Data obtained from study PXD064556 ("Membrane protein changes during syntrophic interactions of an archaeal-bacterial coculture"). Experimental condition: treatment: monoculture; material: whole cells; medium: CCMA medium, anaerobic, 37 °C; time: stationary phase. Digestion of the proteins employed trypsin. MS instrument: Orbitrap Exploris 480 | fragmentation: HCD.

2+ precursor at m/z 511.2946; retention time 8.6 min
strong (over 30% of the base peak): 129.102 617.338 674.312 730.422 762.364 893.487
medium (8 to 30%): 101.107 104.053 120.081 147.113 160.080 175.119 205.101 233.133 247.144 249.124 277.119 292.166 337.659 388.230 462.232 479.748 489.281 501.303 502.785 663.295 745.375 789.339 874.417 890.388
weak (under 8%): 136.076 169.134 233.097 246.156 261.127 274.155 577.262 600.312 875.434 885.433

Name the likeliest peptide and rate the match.
KYIQTVNR 0.99

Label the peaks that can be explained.
101.107: a1+, 136.076: Imm-Y, 175.119: y1+, 274.155: b2-H2O+, 292.166: b2+, 388.230: y3+, 489.281: y4+, 502.785: precursor-NH3++, 600.312: y5-NH3+, 617.338: y5+, 730.422: y6+, 893.487: y7+
Likely interfering peptide: MTDPDSEAR, charge 2, m/z 511.22; its peaks: 233.097: b2+, 246.156: y2+, 462.232: y4+, 577.262: y5+, 674.312: y6+, 789.339: y7+, 890.388: y8+